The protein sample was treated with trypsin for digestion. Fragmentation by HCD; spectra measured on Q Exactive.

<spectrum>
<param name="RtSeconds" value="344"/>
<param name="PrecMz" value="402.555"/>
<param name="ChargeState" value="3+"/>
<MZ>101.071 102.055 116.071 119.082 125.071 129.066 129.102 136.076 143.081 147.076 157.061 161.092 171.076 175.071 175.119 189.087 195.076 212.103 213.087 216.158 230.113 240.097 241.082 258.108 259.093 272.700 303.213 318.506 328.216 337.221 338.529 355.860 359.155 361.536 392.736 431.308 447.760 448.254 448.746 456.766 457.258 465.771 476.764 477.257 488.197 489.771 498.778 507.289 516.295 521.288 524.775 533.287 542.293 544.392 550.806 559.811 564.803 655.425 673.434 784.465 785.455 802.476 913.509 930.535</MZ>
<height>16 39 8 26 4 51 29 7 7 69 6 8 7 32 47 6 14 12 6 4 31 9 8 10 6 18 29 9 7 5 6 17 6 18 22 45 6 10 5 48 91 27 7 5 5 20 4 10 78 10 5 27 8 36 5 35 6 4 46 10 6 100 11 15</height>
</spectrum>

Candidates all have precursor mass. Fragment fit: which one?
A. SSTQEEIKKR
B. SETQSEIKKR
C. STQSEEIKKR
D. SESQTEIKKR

A
Counting the matched b and y ions gives 14 for A, 9 for B, 11 for C and 9 for D.

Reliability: confident, 99%
Marked peaks: y1 (175.12), y2 (303.21), y3 (431.31), y3^2 (216.16), y4 (544.39), y4^2 (272.70), y5 (673.43), y5^2 (337.22), y6 (802.48), y7 (930.54), y7^2 (465.77), y8^2 (516.30), y9^2 (559.81), b2 (175.07), y5-18 (655.43), y5-18^2 (328.22), y6-18 (784.47), y6-17 (785.46), y6-18^2 (392.74), y7-17 (913.51), y7-18^2 (456.77), y7-17^2 (457.26), y8-18^2 (507.29), y9-18^2 (550.81), b2-18 (157.06), b3-18 (258.11), a2 (147.08), int. ST-28 (161.09), int. ST-18 (171.08), int. ST (189.09), int. TQ-18 (212.10), int. TQ (230.11), int. EE-18 (241.08), int. EE (259.09), int. TQE (359.16), int. TQEE (488.20), Q immonium (101.07), E immonium (102.06)